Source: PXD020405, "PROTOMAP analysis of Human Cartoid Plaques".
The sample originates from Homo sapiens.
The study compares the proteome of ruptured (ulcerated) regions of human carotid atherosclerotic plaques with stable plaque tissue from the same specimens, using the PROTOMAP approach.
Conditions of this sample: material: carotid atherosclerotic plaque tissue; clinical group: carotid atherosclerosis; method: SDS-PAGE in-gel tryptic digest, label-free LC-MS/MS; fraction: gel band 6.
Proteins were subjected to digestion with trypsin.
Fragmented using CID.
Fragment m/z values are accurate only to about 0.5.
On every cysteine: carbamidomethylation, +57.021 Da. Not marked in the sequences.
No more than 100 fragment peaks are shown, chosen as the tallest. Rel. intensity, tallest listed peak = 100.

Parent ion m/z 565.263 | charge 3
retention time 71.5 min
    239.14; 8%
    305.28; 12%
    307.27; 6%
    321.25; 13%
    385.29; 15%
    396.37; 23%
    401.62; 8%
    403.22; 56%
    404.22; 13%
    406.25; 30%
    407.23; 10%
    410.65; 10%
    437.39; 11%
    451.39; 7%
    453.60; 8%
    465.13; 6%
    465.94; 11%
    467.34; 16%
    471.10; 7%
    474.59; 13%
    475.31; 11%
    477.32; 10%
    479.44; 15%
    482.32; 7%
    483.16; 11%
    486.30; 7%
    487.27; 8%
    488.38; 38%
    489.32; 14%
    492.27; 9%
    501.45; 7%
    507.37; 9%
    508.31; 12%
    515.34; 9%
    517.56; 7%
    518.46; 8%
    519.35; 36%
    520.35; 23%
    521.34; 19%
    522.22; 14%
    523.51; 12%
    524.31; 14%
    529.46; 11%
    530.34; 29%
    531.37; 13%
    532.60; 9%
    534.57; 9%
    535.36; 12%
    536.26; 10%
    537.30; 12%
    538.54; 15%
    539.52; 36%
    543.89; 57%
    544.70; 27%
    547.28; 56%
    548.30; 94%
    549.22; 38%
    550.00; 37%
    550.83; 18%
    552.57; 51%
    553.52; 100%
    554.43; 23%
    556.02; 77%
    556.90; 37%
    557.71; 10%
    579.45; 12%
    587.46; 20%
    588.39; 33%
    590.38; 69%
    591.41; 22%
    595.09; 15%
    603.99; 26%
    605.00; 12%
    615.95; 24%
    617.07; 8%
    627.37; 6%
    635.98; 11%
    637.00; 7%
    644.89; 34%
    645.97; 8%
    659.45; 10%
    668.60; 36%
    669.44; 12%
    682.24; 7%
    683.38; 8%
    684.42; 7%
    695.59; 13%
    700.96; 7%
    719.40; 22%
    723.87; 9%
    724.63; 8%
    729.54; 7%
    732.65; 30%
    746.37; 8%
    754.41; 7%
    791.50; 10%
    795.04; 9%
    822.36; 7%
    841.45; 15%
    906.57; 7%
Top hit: DS[+27.9949]QEEEKTEALTSAK
Estimated probability: 0.55
Runners-up: [+27.9949]-DSQEEEKTEALTSAK, 0.30; other, 0.15
Peak identities, taking the likeliest candidate: 305.28 = y3 | 403.22 = y11+++ | 406.25 = y4 | 407.23 = y4 isotope | 410.65 = y8++ | 471.10 = b4-NH3 | 488.38 = b8++ or b4 | 501.45 = y5-H2O | 519.35 = y5 | 539.52 = y10++ | 552.57 = b9++ | 588.39 = b10++ | 590.38 = y6 | 591.41 = y6 isotope | 603.99 = y11++ | 644.89 = b11++ | 668.60 = y12++ | 695.59 = b12++ | 719.40 = y7 | 732.65 = y13++ | 746.37 = b6